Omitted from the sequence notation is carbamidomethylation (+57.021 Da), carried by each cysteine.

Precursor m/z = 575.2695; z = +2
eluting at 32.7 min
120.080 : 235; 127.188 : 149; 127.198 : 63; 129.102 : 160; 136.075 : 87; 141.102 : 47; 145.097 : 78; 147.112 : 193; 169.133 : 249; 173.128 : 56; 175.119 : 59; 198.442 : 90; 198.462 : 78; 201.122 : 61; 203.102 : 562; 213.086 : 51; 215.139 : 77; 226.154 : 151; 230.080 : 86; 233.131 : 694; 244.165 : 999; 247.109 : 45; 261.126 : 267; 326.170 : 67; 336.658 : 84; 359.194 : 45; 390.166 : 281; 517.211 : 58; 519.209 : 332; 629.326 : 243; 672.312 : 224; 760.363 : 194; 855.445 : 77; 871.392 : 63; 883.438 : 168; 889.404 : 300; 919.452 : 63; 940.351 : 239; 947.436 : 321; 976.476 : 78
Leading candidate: M(ox)IEMGAAADPK
Certainty: medium, 80%
Not ruled out: M(ox)IEMGAAAN(deam)PK (very low, 10%)
Different peptides fit this precursor.
Ions assigned (best match): 147.112 y1, 244.165 y2, 359.194 y3, 629.326 y7, 760.363 y8, 889.404 y9, 261.126 b2, 390.166 b3, 129.102 y1-H2O, 226.154 y2-H2O, 871.392 y9-H2O, 326.170 b3-CH4SO, 233.131 a2, 213.086 int DP

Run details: Digested with trypsin. Ions fragmented via HCD.